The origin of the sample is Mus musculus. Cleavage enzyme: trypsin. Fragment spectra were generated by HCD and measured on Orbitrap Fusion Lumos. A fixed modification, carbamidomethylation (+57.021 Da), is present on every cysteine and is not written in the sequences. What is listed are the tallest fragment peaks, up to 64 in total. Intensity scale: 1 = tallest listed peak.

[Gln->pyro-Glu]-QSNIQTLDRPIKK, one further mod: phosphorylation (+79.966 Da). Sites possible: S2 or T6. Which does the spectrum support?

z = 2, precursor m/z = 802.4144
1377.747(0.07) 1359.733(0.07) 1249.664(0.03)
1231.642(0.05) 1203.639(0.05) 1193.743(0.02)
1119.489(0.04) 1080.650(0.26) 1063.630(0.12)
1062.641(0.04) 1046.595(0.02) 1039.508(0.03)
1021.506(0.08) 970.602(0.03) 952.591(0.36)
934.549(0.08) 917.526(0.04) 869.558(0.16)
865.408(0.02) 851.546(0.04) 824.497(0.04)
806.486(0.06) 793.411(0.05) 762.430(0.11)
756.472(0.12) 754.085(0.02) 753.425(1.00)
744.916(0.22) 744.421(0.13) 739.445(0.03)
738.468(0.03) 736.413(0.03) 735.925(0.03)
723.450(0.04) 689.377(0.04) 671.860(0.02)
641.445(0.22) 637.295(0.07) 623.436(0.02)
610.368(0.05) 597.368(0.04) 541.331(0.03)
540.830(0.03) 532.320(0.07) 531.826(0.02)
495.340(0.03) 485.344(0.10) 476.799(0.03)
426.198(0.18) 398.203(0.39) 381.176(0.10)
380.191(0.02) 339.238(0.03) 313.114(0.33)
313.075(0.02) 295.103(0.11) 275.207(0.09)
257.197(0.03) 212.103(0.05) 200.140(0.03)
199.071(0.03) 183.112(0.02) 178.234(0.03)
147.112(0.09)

[Gln->pyro-Glu]-QSNIQT[Phospho]LDRPIKK, with T6 as the site. The ions b(2) at 199.071, b(3) at 313.114 and b(4) at 426.198 fit T6 and not S2.

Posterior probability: 99%
Assigned peaks: y(1) = 147.112, b(2) = 199.071, y(2)-18 = 257.197, y(2) = 275.207, b(3)-18 = 295.103, b(3) = 313.114, int(PIK) = 339.238, a(4) = 398.203, b(4) = 426.198, y(8)-98^2 = 476.799, y(4) = 485.344, int(RPIK) = 495.340, y(9)-98^2 = 540.830, y(9)-98^2 13C = 541.331, y(10)-98^2 = 597.368, b(6)-98 = 637.295, y(5) = 641.445, y(6)-18 = 738.468, y(6)-17 = 739.445, parent-98^2 = 753.425, y(6) = 756.472, parent-18^2 = 793.411, y(7)-18 = 851.546, b(8)-98 = 865.408, y(7) = 869.558, y(8)-98 = 952.591, b(9)-98 = 1021.506, y(9)-98 = 1080.650, b(9) = 1119.489, y(10)-98 = 1193.743, b(11)-98 = 1231.642, b(12)-98 = 1359.733